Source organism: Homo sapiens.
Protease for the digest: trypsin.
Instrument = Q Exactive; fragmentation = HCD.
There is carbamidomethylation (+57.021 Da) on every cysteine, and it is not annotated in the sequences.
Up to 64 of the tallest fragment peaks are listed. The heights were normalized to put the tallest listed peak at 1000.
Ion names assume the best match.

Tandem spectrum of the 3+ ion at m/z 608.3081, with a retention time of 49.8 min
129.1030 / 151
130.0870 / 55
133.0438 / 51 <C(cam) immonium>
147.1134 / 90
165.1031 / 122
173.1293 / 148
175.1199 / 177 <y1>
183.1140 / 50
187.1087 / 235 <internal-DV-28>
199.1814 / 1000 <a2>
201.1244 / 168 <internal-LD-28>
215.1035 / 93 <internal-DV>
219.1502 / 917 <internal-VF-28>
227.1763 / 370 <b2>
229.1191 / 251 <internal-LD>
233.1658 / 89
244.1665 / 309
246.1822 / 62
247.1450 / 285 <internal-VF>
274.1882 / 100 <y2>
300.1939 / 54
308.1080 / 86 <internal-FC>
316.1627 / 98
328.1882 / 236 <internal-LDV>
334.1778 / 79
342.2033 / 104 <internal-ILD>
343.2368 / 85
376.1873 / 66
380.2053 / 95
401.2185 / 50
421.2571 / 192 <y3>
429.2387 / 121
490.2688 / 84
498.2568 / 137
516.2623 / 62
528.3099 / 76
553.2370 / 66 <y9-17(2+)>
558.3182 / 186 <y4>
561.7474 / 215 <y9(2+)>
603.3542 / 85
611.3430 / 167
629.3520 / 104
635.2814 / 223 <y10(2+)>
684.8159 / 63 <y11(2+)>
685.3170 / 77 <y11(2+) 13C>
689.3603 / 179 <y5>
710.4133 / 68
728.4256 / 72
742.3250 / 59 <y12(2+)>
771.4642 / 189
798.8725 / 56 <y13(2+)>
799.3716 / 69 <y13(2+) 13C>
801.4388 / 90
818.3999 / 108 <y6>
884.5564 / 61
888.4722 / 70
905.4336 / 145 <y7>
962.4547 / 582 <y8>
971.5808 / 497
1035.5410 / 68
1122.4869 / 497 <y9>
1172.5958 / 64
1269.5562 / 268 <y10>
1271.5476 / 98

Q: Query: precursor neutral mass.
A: 1821.902 Da, found by subtracting 1.00728 from the m/z and multiplying the difference by 3.

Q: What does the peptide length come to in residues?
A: Residue count: 15.

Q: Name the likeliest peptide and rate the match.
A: LILDVFCGSQ(deam)MHFVR (prob. 0.99)

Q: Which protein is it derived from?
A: Glucose-6-phosphate 1-dehydrogenase (G6PD, P11413), residues 440 to 454.

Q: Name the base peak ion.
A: The annotation at m/z 199.1814 is a2, which stands for the first 2 residues (LI), charge 1+, minus CO.